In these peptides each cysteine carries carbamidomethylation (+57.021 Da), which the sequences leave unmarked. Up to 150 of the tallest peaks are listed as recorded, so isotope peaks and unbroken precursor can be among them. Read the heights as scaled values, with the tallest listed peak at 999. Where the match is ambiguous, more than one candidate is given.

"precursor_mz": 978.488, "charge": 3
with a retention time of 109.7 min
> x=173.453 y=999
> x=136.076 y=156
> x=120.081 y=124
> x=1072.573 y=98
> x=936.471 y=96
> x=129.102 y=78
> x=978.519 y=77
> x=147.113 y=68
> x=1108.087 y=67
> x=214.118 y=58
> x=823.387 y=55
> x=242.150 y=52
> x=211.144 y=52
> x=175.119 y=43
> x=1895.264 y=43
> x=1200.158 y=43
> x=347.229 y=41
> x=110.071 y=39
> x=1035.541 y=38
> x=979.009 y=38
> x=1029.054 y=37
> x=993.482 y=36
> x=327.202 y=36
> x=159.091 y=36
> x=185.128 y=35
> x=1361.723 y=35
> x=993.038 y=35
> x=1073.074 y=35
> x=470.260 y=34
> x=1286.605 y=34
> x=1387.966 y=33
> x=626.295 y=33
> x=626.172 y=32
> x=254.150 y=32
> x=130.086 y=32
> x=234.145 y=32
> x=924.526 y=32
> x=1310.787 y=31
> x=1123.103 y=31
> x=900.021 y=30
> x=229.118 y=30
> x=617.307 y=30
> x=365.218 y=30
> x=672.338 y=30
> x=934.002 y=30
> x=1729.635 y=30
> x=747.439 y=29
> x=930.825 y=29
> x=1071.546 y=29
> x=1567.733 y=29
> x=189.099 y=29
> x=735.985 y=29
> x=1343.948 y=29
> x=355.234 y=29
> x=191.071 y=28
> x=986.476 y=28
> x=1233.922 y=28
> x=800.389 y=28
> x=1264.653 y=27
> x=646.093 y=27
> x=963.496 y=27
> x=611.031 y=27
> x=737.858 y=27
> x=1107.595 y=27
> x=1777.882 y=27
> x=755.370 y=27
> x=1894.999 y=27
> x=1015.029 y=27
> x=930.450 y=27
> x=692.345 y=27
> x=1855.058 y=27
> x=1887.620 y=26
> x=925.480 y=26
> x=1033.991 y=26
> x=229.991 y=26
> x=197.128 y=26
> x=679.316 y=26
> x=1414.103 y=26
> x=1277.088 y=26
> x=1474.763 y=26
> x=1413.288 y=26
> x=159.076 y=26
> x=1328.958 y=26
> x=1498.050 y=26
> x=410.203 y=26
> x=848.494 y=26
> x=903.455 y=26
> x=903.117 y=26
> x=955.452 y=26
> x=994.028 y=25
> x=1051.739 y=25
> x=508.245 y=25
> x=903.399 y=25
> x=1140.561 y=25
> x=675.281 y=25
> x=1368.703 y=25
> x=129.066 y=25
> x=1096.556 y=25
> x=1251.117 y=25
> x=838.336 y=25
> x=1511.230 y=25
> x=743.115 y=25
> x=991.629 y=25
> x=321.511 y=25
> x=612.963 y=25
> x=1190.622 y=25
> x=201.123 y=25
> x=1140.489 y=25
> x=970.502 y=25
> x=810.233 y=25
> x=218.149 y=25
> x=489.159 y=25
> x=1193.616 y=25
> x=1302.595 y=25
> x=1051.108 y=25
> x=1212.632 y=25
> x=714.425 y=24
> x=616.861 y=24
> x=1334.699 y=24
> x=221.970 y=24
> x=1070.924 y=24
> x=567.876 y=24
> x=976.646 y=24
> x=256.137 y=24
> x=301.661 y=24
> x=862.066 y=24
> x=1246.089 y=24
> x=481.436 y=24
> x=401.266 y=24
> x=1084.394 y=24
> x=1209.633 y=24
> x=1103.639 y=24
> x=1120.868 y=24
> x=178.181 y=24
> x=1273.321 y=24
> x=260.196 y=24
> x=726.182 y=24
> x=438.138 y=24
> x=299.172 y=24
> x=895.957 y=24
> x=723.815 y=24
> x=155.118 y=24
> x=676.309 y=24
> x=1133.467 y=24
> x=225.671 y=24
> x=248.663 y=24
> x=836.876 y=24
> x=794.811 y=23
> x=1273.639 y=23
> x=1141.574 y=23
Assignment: ADIGIAMGGVGSDAAIEAADIVIMTDEISK
Match probability: 90%
Theoretical neutral mass: 2932.4409 Da; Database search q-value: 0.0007; Observed mass: 2932.442 Da; Order taken from the database: A1-I5, A6-M7, G8-A15, I16-A18, A19-I21, T25-E27
What each peak is: y8 at 936.471 | y1-H2O at 129.102 | y1 at 147.113 | y7 at 823.387 | y3 at 347.229 | y9 at 1035.541 | b5 at 470.260 | b15 at 1286.605 | y1-NH3 at 130.086 | y2 at 234.145 | b7 at 672.338 | y6 at 692.345 | a2 at 159.076 | y12 at 1334.699

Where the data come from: Organisms in this study: Sulfurospirillum multivorans and Sulfurospirillum cavolei NBRC 109482. The sample: material: cells; extract: crude extract, short SDS gel cleanup. Enzyme used for proteolysis: trypsin. Spectra were acquired by HCD fragmentation; the instrument was Orbitrap Fusion.